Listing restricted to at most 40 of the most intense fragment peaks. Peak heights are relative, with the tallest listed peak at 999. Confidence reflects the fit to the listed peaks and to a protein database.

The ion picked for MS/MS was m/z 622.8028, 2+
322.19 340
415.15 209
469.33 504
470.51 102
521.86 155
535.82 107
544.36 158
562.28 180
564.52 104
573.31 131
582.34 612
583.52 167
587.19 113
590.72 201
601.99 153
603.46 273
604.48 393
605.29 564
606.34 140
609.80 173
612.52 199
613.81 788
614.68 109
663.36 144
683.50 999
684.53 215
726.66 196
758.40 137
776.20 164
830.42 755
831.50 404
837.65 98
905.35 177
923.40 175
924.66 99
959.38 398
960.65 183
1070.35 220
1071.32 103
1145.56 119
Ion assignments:
mz,ion
322.19,y(2)
469.33,y(3)
582.34,y(4)
1145.56,y(9)
573.31,y(9)^2
663.36,b(6)
776.20,b(7)
923.40,b(8)
1070.35,b(9)
758.40,b(7)-18
905.35,b(8)-18
613.81,prec-18^2
470.51,y(3) 13C
583.52,y(4) 13C
1071.32,b(9) 13C
Candidate: VSDDFVLFM(ox)R
Posterior probability: 99%
Modified residues: oxidation on M9 | Elemental formula: C56H85N13O17S | Theoretical neutral mass: 1243.5907 Da | Backbone bonds with an ion: 5 of 9 | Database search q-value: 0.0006 | Organism: Trypanosoma brucei | Stretches of unproven order: S2-V6

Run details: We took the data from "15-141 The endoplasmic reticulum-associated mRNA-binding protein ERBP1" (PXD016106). Sample from Trypanosoma brucei. Sample conditions: material: bloodstream-form cells, affinity-purified protein complexes; extract: tandem affinity purification eluate. Proteolysis: trypsin. Mass spectrometer: LTQ Orbitrap. Fragmentation method: CID. Fragment tolerance: 0.5 m/z.